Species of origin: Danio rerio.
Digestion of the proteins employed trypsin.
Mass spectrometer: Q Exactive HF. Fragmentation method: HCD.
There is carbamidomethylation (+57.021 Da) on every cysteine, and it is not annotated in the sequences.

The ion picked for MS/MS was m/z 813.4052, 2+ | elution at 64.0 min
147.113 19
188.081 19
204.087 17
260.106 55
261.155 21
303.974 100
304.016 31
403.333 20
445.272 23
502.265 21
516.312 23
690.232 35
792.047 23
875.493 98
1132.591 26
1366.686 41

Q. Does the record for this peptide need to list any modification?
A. None to report.

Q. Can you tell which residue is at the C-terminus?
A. It is lysine (K).

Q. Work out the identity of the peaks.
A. y1 +K = 147.113; y2 +N = 261.155; y4 +AI = 445.272; y5 +A = 516.312; y8 +PYV = 875.493; y10 +EQ = 1132.591; y12 +SF = 1366.686; b2 +VC = 260.106; PYVAA internal = 502.265

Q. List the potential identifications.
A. VCSFEQPYVAAINK
Chance of being right: 99%